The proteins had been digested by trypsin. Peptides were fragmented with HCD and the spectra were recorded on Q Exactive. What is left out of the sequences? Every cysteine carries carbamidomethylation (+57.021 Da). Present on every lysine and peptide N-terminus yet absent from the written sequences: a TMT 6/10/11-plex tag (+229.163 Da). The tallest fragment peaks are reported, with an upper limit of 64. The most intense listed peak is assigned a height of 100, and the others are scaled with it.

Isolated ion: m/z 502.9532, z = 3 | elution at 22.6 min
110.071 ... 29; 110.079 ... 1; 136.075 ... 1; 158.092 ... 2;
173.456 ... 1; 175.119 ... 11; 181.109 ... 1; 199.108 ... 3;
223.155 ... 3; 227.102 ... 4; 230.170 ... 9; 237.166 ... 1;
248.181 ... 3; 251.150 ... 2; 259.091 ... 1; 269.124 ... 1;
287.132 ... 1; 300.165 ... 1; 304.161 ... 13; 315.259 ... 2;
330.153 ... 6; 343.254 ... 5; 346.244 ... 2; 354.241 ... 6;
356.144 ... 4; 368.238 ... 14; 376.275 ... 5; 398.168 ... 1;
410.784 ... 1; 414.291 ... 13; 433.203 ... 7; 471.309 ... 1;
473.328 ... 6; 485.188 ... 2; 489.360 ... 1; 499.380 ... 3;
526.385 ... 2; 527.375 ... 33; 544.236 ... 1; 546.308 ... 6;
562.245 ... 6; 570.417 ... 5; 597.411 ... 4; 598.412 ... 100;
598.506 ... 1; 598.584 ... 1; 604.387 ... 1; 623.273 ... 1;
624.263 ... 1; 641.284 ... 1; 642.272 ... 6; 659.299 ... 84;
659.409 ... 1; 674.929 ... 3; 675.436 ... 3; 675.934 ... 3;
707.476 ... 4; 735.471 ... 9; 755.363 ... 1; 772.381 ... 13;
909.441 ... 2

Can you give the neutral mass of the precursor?
By the relation M = (m/z − 1.00728) × 3, M is 1505.838 Da.

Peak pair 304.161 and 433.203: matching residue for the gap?
A gap of 129.042 fits glutamate (E), residue mass 129.043.

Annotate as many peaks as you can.
175.12 y1 +R | 304.16 y2 +E | 433.20 y3 +E | 562.25 y4 +E | 659.30 y5 +P | 330.15 y5++ | 772.38 y6 +L | 909.44 y7 +H | 343.25 b1 +L | 414.29 b2 +A | 527.38 b3 +L | 598.41 b4 +A | 735.47 b5 +H | 368.24 b5++ | 158.09 y1-NH3 | 287.13 y2-NH3 | 544.24 y4-H2O | 641.28 y5-H2O | 642.27 y5-NH3 | 315.26 a1 | 499.38 a3 | 570.42 a4 | 707.48 a5 | 199.11 int PE-CO | 223.16 int HL-CO | 227.10 int PE | 251.15 int HL | 259.09 int EE | 356.14 int PEE | 485.19 int PEEE | 110.07 imm(H) | 230.17 intact tag

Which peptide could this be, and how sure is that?
LALAHLPEEER, 99%